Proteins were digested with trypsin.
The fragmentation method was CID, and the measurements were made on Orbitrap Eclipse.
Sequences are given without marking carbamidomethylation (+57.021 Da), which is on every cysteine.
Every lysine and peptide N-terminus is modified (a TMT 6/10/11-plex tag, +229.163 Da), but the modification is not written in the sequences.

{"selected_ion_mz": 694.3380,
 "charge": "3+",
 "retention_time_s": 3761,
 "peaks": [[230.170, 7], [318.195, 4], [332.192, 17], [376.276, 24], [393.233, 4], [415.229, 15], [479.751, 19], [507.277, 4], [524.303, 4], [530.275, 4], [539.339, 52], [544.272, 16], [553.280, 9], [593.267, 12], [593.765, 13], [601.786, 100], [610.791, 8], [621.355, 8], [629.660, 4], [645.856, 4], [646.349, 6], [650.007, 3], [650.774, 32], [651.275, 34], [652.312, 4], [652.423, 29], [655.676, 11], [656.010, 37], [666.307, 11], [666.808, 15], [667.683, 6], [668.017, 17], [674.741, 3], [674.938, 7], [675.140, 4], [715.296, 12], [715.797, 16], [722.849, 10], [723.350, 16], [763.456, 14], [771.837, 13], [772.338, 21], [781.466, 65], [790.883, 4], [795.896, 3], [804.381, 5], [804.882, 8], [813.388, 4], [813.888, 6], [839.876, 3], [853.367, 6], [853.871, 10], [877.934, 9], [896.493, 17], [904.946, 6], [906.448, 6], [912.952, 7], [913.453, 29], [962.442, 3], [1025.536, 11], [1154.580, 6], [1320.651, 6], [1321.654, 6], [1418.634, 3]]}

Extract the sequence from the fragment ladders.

The 3+ precursor at m/z 694.3380 corresponds to a neutral mass of 2079.992 Da.

y series, C-terminal residue first, counted from water plus a proton (19.018):
y1 376.276: +357.258 = K(+229.16)
y2 539.339: +163.063 = Y
y3 652.423: +113.084 = L/I
y4 781.466: +129.043 = E
y5 896.493: +115.027 = D
y6 1025.536: +129.043 = E
y7 1154.580: +129.044 = E
y 1418.634: +264.054 = an unresolved gap
Gap from the last y ion to MH+: 662.37 = an unresolved gap

b series | from N-terminus | start H+ (1.007):
b1 393.233: +392.226 = Y with the terminal +229.16
b2 507.277: +114.044 = N

b 507.277 plus y 1418.634 differs from the neutral mass plus two protons by 156.10 = R

Partial sequence: YNR(264.054 Da)EEDELYK. Each L may be isoleucine.

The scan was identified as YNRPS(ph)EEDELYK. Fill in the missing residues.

PS(ph) weighs 264.051, for the gap of 264.054.
Whole peptide: calculated 2079.992 Da, measured 2079.992.

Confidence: 99%
Peak identities: 230.170 is tag ion; 332.192 is b3^2+; 376.276 is y1; 393.233 is b1; 415.229 is b5-98^2+; 479.751 is b6-98^2+; 507.277 is b2; 539.339 is y2; 544.272 is b7-98^2+; 601.786 is b8-98^2+; 646.349 is b3-17; 650.774 is b8^2+; 651.275 is b8^2+ M+1; 652.423 is y3; 666.307 is b9-98^2+; 666.808 is b9-98^2+ M+1; 715.296 is b9^2+; 715.797 is b9^2+ M+1; 722.849 is b10-98^2+; 723.350 is b10-98^2+ M+1; 763.456 is y4-18; 771.837 is b10^2+; 772.338 is b10^2+ M+1; 781.466 is y4; 795.896 is y11-98^2+; 804.381 is b11-98^2+; 804.882 is b11-98^2+ M+1; 853.367 is b11^2+; 853.871 is b11^2+ M+1; 896.493 is y5; 1025.536 is y6; 1154.580 is y7; 1320.651 is y9-98; 1321.654 is y9-98 M+1; 1418.634 is y9